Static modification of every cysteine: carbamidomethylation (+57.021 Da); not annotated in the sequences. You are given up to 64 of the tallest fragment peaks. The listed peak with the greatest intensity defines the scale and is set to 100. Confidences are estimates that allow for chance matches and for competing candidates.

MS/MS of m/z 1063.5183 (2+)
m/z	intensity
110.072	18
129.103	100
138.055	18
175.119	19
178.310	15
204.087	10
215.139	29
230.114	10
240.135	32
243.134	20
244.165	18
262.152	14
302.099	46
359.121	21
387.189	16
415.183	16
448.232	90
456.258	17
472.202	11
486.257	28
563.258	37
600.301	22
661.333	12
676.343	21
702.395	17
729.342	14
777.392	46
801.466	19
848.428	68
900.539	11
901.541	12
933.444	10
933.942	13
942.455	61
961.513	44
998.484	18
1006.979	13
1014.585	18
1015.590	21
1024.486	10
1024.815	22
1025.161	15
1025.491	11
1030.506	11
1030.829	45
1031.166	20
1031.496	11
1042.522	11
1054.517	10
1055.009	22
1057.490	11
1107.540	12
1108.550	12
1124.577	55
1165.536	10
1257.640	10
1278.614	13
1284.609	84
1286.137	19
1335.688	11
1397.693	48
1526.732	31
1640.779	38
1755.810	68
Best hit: IEKN(deam)NELCYLATIDWSR - almost certain, 99%
Elemental formula: C93H144N24O31S
Calculated monoisotopic mass: 2125.0150 Da
Precursor error: +3.3 ppm
Intensity explained: 60%
Bonds covered: 16 of 16
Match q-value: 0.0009
Protein match: Insulin receptor (INSR, P06213)
Neutral mass: 2125.022 Da
Peak assignments:
| m/z | ion |
|---|---|
| 175.119 | y1 |
| 215.139 | a2 |
| 243.134 | b2 |
| 262.152 | y2 |
| 359.121 | int(N(deam)NE) |
| 448.232 | y3 |
| 472.202 | int(N(deam)NEL) |
| 486.257 | b4 |
| 563.258 | y4 |
| 600.301 | b5 |
| 676.343 | y5 |
| 729.342 | b6 |
| 777.392 | y6 |
| 848.428 | y7 |
| 933.444 | y15-H2O++ |
| 933.942 | y15-NH3++ |
| 942.455 | y15++ |
| 961.513 | y8 |
| 1006.979 | y16++ |
| 1054.517 | parent-H2O++ |
| 1055.009 | parent-NH3++ |
| 1107.540 | y9-NH3 |
| 1108.550 | y9-NH3 isotope |
| 1124.577 | y9 |
| 1278.614 | b10 |
| 1284.609 | y10 |
| 1397.693 | y11 |
| 1526.732 | y12 |
| 1640.779 | y13 |
| 1755.810 | y14 |

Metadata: Sample species: Homo sapiens. The proteins were cleaved with trypsin. The peptide ions were fragmented by HCD; the mass spectrometer was Orbitrap Fusion Lumos.